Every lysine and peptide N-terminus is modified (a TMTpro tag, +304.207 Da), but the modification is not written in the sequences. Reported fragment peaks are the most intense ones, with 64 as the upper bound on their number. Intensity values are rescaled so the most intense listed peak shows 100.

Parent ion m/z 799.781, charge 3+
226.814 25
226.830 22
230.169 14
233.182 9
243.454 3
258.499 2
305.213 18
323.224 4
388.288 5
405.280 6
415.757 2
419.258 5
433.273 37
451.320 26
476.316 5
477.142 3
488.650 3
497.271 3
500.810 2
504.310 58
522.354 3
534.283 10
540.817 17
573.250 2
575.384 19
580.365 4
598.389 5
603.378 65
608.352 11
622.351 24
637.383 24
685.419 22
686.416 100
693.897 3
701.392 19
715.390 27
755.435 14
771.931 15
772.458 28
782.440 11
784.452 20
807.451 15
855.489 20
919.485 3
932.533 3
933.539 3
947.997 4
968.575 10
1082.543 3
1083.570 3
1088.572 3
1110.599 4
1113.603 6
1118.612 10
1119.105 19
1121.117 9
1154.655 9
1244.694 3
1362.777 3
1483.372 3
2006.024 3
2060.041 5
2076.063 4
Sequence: NDKNYWLAFGEK (very high)
PTMs: only the fixed ones; Matched intensity: 29%; Backbone bonds with an ion: 10 of 11; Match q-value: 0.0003; Neutral mass: 2396.321 Da; Order not fixed by the main ion series: K3-N4
What each peak is: 305.213 tag ion, 419.258 b1+, 451.320 y1+, 534.283 b2+, 540.817 b4++, 580.365 y2+, 622.351 b5++, 637.383 y3+, 715.390 b6++, 771.931 b7++, 784.452 y4+, 807.451 b8++, 855.489 y5+, 932.533 y10++, 968.575 y6+, 1154.655 y7+

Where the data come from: Digestion protease: trypsin. Data acquired on Orbitrap Fusion Lumos.